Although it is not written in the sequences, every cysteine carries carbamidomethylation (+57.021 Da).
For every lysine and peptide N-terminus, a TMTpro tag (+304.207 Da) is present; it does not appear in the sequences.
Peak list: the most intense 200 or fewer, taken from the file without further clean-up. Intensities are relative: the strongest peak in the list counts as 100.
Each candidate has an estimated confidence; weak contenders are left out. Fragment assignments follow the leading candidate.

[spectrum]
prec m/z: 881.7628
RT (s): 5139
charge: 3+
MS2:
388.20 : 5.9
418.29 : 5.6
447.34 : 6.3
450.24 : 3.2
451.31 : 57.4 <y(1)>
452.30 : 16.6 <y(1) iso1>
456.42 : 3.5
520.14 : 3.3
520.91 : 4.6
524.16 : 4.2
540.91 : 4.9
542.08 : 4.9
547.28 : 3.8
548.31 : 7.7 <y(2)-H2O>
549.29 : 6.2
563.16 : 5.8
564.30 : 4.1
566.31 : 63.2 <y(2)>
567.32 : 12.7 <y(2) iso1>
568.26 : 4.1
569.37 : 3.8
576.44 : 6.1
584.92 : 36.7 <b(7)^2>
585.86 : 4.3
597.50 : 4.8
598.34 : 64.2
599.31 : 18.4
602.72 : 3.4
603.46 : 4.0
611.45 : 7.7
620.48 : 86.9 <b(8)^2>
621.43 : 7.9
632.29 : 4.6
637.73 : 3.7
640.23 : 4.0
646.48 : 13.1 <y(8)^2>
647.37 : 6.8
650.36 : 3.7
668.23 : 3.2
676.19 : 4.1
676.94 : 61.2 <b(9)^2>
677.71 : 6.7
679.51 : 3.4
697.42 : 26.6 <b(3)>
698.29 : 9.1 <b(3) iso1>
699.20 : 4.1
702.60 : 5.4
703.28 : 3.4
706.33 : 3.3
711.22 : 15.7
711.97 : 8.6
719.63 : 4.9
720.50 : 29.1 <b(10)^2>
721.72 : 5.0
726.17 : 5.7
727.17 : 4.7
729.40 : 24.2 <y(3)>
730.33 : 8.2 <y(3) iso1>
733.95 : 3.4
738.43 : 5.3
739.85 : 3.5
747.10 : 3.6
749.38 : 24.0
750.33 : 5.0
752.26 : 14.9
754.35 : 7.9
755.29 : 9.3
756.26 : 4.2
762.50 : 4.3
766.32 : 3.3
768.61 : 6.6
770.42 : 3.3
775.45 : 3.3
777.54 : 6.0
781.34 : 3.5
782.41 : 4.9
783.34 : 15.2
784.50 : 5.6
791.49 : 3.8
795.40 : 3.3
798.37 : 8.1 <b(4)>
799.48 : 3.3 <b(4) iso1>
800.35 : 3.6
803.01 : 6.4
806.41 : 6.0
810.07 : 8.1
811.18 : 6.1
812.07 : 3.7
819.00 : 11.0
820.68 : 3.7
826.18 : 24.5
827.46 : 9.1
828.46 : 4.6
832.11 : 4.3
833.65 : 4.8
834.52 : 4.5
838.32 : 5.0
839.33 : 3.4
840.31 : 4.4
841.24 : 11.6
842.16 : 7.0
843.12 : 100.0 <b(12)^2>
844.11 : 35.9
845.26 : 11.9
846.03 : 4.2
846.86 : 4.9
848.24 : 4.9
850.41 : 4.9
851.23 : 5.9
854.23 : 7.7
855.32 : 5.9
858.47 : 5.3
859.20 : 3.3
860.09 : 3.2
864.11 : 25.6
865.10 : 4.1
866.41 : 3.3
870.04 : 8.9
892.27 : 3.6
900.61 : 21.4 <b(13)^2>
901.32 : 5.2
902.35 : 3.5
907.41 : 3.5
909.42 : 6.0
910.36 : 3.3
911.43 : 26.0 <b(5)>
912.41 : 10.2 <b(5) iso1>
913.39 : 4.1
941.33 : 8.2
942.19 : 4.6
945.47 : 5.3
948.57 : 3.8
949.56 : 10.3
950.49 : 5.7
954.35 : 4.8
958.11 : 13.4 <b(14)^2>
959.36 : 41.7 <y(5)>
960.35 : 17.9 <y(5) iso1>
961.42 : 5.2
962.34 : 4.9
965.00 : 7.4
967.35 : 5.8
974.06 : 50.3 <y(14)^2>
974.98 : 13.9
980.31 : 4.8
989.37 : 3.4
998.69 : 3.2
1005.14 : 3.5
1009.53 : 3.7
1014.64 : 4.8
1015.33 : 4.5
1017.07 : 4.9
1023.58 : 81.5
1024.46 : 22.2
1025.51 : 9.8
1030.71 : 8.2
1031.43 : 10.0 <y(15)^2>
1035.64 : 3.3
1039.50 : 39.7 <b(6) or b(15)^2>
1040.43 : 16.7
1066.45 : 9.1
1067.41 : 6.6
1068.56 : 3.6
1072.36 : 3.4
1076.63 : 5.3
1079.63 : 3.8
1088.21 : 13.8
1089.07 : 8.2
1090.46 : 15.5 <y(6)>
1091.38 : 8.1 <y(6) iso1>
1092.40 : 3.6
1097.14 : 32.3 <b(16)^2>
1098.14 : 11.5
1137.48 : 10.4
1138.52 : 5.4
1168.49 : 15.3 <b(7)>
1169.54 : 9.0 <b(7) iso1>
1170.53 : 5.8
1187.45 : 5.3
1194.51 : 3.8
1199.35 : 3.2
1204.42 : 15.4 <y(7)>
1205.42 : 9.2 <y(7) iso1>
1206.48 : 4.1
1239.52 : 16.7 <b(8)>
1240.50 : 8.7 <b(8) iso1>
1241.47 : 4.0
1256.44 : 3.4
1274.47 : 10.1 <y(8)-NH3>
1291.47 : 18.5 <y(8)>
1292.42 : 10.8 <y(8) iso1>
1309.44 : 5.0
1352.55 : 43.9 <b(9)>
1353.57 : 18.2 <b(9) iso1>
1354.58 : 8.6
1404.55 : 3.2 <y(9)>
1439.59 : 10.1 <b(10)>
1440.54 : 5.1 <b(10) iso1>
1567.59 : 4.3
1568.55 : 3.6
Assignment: DYNTLQEALSNMDDYDK
Match probability: 99%
PTMs: only the fixed ones
Theoretical neutral mass: 2642.2667 Da
Error: -0.1 ppm
Share of listed intensity explained: 48%
Cleavages seen: 14 of 16
Measured neutral mass: 2642.267 Da

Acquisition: The sample was obtained from Homo sapiens. Peptides were produced with trypsin as the protease. Fragmentation was carried out by CID, with Orbitrap Eclipse as the instrument. Fragment tolerance: 0.5 m/z.